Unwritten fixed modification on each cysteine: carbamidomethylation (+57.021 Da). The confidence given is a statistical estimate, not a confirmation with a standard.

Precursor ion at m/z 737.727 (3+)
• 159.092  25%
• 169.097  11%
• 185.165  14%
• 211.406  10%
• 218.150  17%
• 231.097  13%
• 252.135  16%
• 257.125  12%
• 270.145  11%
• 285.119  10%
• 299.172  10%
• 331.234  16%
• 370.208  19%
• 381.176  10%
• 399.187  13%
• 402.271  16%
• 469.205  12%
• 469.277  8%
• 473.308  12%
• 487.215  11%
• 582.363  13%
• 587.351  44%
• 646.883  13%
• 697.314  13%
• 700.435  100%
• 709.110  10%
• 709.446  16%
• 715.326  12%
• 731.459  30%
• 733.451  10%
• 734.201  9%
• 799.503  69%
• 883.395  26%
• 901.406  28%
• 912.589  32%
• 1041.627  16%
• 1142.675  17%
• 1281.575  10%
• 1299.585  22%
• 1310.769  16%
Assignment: GDGTGVDIWPATELVINAAIAK [firm, 99%]
Modified residues: none
Formula: C99H159N25O32
Calculated monoisotopic mass: 2210.1583 Da
Explained intensity: 82%
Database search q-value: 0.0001
From protein: Isocitrate dehydrogenase [NADP] (icd, P80046)
Residues: 34-55
Protein's organism: Synechocystis sp.
Observed mass: 2210.159 Da
Peak assignments: Imm-W at 159.092, internal PA at 169.097, y2 at 218.150, internal TE at 231.097, internal PAT-H2O at 252.135, internal NAA at 257.125, internal PAT at 270.145, internal INA at 299.172, y3 at 331.234, internal INAA at 370.208, internal PATE at 399.187, y4 at 402.271, b6-H2O at 469.205, y5 at 473.308, b6 at 487.215, y6 at 587.351, y13-H2O(2+) at 646.883, b8-H2O at 697.314, y7 at 700.435, b8 at 715.326, y8 at 799.503, b9-H2O at 883.395, b9 at 901.406, y9 at 912.589, y10 at 1041.627, y11 at 1142.675, b13-H2O at 1281.575, b13 at 1299.585, y13 at 1310.769

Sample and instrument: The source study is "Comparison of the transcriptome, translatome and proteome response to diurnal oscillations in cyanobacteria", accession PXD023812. The sample was obtained from Synechocystis sp. PCC 6803 substr. GT-I. Protease: trypsin. Instrument: Q Exactive HF, HCD.